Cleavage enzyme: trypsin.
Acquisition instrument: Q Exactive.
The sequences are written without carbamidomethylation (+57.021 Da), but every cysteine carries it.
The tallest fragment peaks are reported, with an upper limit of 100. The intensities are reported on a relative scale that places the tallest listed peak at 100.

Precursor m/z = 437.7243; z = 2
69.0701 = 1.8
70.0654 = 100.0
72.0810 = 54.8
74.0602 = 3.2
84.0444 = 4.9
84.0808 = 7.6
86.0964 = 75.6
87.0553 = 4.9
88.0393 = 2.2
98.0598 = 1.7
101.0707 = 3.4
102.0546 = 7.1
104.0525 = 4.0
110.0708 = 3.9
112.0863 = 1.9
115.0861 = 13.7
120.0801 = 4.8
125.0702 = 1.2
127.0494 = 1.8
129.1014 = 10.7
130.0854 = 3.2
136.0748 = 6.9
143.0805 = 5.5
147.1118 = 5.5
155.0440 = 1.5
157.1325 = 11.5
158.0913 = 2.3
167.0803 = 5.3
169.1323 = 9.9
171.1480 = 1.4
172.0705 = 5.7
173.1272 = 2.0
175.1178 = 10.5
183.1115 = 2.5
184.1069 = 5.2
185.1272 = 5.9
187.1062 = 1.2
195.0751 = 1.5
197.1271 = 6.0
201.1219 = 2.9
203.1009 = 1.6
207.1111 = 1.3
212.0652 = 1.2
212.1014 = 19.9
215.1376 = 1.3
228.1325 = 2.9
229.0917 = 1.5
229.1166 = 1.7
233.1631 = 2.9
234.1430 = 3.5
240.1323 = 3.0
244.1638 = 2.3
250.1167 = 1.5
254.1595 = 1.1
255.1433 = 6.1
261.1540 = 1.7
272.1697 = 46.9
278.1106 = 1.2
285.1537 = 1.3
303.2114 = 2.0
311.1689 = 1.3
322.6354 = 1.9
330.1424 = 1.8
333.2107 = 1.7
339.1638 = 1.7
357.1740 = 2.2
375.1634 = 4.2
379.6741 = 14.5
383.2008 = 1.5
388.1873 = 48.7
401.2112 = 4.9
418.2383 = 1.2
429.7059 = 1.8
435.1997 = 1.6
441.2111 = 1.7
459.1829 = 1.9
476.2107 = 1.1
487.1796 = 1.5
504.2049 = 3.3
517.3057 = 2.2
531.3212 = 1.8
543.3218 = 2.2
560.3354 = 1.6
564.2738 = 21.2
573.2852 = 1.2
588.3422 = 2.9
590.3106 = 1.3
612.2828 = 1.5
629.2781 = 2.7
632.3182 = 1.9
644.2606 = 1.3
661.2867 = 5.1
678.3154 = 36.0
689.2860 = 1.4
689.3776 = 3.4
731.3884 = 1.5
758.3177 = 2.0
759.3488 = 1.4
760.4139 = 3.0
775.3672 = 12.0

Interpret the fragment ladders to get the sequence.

The neutral mass of the precursor (m/z 437.7243, 2+) is 873.434 Da.

y series, reading in from the C-terminus, initial value water plus a proton (19.018):
y1 175.1178: +156.1000 = R
y2 272.1697: +97.0519 = P
y3 401.2112: +129.0415 = E
y4 564.2738: +163.0626 = Y
y5 678.3154: +114.0416 = N
y6 775.3672: +97.0518 = P
What is left from the last y ion to MH+: 99.07 = V

Reading from the N-terminal end, the b series starts at a proton (1.007):
b2 197.1271: +196.1198 = tentatively P + V, order unknown
b3 311.1689: +114.0418 = N

The sequence assigned to this spectrum is VPNYEPR, and its computed mass is 873.434 Da.

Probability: 99%
Marked peaks:
P immonium	70.0654
V immonium	72.0810
E-H2O immonium	84.0444
N immonium	87.0553
E immonium	102.0546
R-NH3 immonium	112.0863
Y immonium	136.0748
y1-NH3	158.0913
a2	169.1323
y1	175.1178
int(PN-CO)	184.1069
b2	197.1271
int(PN)	212.1014
int(NY-CO)	250.1167
y2-H2O	254.1595
y2-NH3	255.1433
y2	272.1697
int(NY)	278.1106
b3	311.1689
int(PNY)	375.1634
y6-NH3 2+	379.6741
y3-H2O	383.2008
y6 2+	388.1873
y3	401.2112
int(PNYE)	504.2049
y4	564.2738
y5-NH3	661.2867
y5	678.3154
y6	775.3672